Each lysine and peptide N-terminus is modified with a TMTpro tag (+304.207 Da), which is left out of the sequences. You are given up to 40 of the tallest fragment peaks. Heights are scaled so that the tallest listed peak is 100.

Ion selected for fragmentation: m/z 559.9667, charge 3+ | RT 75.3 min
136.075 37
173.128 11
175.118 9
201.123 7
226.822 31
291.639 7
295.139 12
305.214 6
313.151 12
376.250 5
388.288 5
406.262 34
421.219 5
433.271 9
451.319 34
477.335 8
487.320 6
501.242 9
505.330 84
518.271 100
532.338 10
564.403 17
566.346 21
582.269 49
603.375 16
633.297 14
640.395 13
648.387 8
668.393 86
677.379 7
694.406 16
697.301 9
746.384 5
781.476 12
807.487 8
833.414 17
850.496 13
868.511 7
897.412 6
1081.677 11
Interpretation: TVYLSLDPYM[+15.9949]R
Confidence: 0.99
Next best: n/a
PTMs: oxidation on M10
Cleavages seen: 8 of 10
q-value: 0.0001
Measured neutral mass: 1676.878 Da
Fragment assignments:
imm(Y): 136.075
int. LS-CO: 173.128
y1: 175.118
int. LS: 201.123
y4++: 291.639
tag ion: 305.214
b1: 406.262
y3-CH4SO: 421.219
a2: 477.335
b2-H2O: 487.320
b2: 505.330
y4-CH4SO: 518.271
y4: 582.269
y5-CH4SO: 633.297
a3: 640.395
b3: 668.393
y5: 697.301
y6-CH4SO: 746.384
b4: 781.476
y7-CH4SO: 833.414
b5-H2O: 850.496
b5: 868.511
y7: 897.412

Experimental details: Cleavage enzyme: trypsin. The spectra were recorded on Orbitrap Fusion Lumos.